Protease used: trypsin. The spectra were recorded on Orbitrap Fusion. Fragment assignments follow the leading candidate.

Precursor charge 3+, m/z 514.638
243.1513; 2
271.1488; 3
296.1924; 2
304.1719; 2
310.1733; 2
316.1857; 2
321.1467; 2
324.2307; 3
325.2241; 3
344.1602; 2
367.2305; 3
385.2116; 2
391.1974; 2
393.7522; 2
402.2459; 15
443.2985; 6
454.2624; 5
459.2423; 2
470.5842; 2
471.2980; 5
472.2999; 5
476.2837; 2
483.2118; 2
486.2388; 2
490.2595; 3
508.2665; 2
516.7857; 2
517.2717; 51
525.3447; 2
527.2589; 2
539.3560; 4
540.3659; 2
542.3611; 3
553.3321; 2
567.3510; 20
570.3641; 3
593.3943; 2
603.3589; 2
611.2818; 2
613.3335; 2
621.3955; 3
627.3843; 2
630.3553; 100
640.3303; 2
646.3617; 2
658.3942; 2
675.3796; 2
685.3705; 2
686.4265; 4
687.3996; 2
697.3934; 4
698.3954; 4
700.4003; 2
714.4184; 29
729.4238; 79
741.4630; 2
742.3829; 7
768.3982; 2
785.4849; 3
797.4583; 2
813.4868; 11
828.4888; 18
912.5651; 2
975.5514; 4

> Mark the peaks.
{"y3": 402.2459, "b4": 454.2624, "PILF internal": 471.2980, "y4": 517.2717, "a5": 539.3560, "b5": 567.3510, "PILFV internal": 570.3641, "y5-NH3": 613.3335, "y5": 630.3553, "a6": 686.4265, "b6-NH3": 697.3934, "b6": 714.4184, "y6": 729.4238, "a7": 785.4849, "b7": 813.4868, "y7": 828.4888, "b8": 912.5651, "y8": 975.5514}

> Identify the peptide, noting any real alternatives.
#1 DKPILFVVIDNLR, confident

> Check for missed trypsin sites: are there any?
The peptide contains none.

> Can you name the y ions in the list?
y3, y4, y5, y6, y7 and y8.